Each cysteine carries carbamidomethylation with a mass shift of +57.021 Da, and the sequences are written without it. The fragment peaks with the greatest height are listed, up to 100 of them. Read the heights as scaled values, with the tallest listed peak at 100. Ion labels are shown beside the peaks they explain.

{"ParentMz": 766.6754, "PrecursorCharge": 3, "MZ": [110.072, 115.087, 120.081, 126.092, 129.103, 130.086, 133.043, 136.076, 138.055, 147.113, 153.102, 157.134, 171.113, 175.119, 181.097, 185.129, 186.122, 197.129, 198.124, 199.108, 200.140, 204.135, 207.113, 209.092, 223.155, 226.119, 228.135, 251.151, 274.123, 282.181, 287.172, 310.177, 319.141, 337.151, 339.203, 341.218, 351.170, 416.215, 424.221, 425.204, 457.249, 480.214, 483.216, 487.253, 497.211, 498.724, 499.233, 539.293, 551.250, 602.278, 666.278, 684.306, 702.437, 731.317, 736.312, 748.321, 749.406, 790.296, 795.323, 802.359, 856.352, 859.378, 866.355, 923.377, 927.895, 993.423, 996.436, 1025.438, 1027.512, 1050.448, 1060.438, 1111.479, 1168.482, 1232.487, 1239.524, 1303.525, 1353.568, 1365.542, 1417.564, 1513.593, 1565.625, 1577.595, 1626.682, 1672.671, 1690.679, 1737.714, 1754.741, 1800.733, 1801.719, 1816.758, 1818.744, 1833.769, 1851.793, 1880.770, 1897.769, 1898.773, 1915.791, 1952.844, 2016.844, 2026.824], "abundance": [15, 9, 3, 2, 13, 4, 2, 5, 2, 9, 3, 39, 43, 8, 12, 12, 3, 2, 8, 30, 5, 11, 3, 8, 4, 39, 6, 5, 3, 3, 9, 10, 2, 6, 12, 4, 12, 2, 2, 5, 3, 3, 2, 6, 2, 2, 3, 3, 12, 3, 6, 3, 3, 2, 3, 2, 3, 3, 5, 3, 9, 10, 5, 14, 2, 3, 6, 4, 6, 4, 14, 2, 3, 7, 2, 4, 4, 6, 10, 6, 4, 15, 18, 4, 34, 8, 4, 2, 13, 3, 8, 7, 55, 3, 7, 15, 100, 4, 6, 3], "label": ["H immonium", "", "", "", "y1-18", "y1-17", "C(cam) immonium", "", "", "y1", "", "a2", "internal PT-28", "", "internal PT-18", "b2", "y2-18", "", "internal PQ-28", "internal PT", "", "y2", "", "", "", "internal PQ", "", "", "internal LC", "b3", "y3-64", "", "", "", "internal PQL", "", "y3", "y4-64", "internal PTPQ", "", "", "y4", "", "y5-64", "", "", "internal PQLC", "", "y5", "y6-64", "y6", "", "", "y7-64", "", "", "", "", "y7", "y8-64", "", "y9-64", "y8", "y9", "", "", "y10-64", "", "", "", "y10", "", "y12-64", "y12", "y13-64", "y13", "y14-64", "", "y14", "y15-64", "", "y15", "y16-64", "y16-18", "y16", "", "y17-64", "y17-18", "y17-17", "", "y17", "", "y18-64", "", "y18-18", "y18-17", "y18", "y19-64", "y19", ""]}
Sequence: ALPTPQLCNAGDHGAEDAEM[+15.9949]GK
Confidence: high, 99%
Molecular formula: C93H148N28O36S2 | Theoretical neutral mass: 2297.0052 Da | Precursor mass error: -0.4 ppm | Explained intensity: 79% | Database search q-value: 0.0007 | Measured neutral mass: 2297.004 Da

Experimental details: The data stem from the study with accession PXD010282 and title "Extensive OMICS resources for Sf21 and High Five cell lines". Species in the dataset: Spodoptera frugiperda and Trichoplusia ni. Recorded for this sample: strain: Sf21; material: cells; extract: tryptic peptides, high pH reversed-phase prefractionated; method: MaxQuant Andromeda peak list, HCD FTMS. Peptides were generated by digestion with trypsin. The peak lists were processed by MaxQuant, which moves fragments of known charge to their 1+ m/z.